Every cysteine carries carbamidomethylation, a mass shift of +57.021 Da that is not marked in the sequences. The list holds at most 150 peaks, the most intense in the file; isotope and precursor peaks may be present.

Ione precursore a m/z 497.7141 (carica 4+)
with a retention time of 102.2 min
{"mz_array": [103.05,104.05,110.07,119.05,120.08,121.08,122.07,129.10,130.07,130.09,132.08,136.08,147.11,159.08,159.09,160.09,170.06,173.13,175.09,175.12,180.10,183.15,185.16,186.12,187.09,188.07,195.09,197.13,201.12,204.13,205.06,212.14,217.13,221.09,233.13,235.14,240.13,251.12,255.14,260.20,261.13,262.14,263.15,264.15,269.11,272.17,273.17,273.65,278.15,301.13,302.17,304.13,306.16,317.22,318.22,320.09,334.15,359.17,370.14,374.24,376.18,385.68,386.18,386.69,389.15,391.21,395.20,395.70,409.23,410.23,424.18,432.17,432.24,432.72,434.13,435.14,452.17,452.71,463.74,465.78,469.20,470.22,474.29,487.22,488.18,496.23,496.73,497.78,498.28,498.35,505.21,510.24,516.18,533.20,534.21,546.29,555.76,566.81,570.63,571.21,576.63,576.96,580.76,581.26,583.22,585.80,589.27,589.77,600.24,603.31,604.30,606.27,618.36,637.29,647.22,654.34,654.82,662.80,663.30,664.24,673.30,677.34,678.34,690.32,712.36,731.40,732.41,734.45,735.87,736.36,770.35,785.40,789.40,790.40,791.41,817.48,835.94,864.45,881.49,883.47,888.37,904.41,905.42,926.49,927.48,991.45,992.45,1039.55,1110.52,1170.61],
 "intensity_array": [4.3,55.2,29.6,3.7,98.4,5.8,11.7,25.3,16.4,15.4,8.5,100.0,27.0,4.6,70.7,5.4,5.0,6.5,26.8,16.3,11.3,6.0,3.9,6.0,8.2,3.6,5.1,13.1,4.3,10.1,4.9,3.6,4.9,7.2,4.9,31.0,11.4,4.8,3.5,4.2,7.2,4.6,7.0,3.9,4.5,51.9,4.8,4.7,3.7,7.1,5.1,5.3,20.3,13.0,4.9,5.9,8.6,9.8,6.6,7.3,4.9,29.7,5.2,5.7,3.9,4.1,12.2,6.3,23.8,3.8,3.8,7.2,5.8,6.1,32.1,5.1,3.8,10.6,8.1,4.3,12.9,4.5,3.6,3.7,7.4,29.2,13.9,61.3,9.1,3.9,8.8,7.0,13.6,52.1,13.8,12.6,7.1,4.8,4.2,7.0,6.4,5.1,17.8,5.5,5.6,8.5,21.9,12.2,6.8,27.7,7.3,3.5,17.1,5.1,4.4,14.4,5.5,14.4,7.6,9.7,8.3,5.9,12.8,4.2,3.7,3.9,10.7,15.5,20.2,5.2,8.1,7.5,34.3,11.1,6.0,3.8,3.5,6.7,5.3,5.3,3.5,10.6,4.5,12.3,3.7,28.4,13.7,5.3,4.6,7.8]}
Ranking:
1. M[+15.9949]GDNVMFWSDWGHHPR | high, 99%
Molecular formula: C88H118N26O24S2
Monoisotopic mass: 1986.8254 Da
Share of listed intensity explained: 45%
Cleavages seen: 14 of 15
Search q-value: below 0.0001
Species: Mus musculus
Precursor neutral mass: 1986.827 Da
Stretches of unproven order: M1-G2
Marked peaks: 175.12 [y1], 272.17 [y2], 409.23 [y3], 546.29 [y4], 273.65 [y4²⁺], 603.31 [y5], 789.40 [y6], 395.20 [y6²⁺], 904.41 [y7], 452.71 [y7²⁺], 991.45 [y8], 589.27 [y9²⁺], 662.80 [y10²⁺], 205.06 [b2], 320.09 [b3], 434.13 [b4], 533.20 [b5], 664.24 [b6], 255.14 [y2-NH3], 487.22 [y8-H2O²⁺], 580.76 [y9-NH3²⁺], 370.14 [b4-CH4SO], 469.20 [b5-CH4SO], 516.18 [b5-NH3], 600.24 [b6-CH4SO], 647.22 [b6-NH3], 505.21 [a5], 195.09 [int(GH)], 306.16 [int(FW-CO)], 334.15 [int(FW)], 104.05 [immonium M], 110.07 [immonium H], 120.08 [immonium F], 159.09 [immonium W], 121.08 [immonium F+i], 160.09 [immonium W+i], 395.70 [y6²⁺+i], 435.14 [b4+i], 534.21 [b5+i], 581.26 [y9-NH3²⁺+i], 589.77 [y9²⁺+i], 663.30 [y10²⁺+i], 790.40 [y6+i], 992.45 [y8+i]

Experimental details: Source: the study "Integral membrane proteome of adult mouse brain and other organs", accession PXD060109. Organism(s): Mus musculus. The sample: genotype: wild type; material: kidney; extract: integral membrane fraction (carbonate-extracted); time: adult. The proteins underwent trypsin digestion.